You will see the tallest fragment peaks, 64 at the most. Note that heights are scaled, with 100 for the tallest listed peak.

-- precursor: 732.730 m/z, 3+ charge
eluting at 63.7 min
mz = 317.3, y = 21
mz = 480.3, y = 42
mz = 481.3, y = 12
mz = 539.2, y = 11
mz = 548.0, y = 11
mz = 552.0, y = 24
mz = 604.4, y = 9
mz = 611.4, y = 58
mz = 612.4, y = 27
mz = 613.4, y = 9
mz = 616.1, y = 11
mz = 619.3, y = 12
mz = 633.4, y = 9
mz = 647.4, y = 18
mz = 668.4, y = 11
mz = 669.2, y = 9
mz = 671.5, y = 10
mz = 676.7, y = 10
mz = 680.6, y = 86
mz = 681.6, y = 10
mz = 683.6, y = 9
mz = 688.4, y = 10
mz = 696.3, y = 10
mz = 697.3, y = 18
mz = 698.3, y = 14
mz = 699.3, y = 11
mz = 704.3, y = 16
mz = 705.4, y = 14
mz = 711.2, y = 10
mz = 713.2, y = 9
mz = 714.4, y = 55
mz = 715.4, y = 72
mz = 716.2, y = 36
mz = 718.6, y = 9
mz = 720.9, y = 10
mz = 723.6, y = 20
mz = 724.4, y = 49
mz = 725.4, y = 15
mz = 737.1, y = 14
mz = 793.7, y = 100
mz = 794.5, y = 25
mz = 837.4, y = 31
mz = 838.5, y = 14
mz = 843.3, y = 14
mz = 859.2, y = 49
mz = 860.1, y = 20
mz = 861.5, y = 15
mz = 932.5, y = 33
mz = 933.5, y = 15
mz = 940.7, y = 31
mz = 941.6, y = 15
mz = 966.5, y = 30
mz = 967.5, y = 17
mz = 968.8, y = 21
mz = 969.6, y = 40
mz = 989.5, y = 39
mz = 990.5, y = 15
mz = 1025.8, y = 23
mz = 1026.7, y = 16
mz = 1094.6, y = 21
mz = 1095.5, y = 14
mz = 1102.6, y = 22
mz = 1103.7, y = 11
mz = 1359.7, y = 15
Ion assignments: 793.7 = b15 2+, 680.6 = b13 2+, 611.4 = y5, 724.4 = y6, 859.2 = b16 2+, 480.3 = y4, 989.5 = b10, 932.5 = b9, 940.7 = b17 2+, 837.4 = y7, 966.5 = y8, 612.4 = y5 isotope, 552.0 = b11 2+, 1025.8 = b19 2+, 1102.6 = b11, 1094.6 = y9, 317.3 = y3, 647.4 = b6, 967.5 = y8 isotope, 861.5 = b8, 1359.7 = b13, 725.4 = y6 isotope, 933.5 = b9 isotope, 990.5 = b10 isotope, 838.5 = y7 isotope, 737.1 = b14 2+, 1095.5 = y9 isotope, 481.3 = y4 isotope, 619.3 = a6, 1103.7 = b11 isotope, 548.0 = y9 2+, 668.4 = y12 2+, 616.1 = b12 2+, 671.5 = b13-H2O 2+, 604.4 = y10 2+
Best hit: [Gln->pyro-Glu]-QHVLGETLAGLQELLMYGLK - 0.99
Calculated mass: 2195.1660 Da
Intensity explained: 64%
Bond coverage: 12 of 19
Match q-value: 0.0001
Precursor neutral mass: 2195.168 Da

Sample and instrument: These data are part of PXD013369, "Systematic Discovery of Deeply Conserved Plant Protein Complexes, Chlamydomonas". This one is from Chlamydomonas reinhardtii. Experimental condition: run type: fraction series; material: whole cells; fraction: 50. Enzymatic digestion was performed using trypsin. Fragmented using CID. Fragment m/z values are accurate only to about 0.5.